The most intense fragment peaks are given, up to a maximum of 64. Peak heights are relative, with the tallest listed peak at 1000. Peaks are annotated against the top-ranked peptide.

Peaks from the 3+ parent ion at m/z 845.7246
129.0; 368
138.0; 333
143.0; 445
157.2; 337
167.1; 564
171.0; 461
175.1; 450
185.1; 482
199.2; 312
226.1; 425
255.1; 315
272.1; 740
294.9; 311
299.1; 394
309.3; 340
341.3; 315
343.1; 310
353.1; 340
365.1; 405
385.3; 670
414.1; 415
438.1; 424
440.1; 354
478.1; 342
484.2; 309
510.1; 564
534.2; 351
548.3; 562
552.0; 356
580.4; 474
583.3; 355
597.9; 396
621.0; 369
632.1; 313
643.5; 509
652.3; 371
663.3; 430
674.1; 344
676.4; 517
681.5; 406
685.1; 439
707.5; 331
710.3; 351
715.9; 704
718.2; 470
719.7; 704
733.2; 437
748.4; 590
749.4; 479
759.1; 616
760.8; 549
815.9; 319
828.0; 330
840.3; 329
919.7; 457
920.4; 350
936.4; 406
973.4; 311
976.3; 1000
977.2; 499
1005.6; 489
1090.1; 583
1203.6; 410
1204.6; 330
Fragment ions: 976.3 is y8; 272.1 is y2; 385.3 is y3; 759.1 is y13^2; 548.3 is y4; 977.2 is y8 iso1; 171.0 is b2; 919.7 is y7; 175.1 is y1; 143.0 is a2; 1203.6 is y10; 299.1 is b3; 710.3 is y12^2; 1204.6 is y10 iso1
Ranked matches:
#1 GLQAS(ph)PGQEAPSENLGSFHYLPR, probability 0.98
Mods: phosphorylation on S5
Formula: C108H164N31O38P
Calculated mass: 2534.1591 Da
Precursor error: -2.8 ppm
Bond coverage: 11 of 22
Species: Mus musculus
Measured neutral mass: 2534.152 Da
Stretches of unproven order: G1-L2, A4-A10, S12-E13, N14-L15, S17-H19

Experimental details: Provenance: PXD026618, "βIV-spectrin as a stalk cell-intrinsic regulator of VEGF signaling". Biological source: Mus musculus. The sample: material: endothelial cells; extract: phosphopeptide enrichment, Fe-NTA. What were the spectra measured on? Orbitrap Fusion Lumos. Low-resolution MS/MS; allow 0.5 m/z on fragment masses.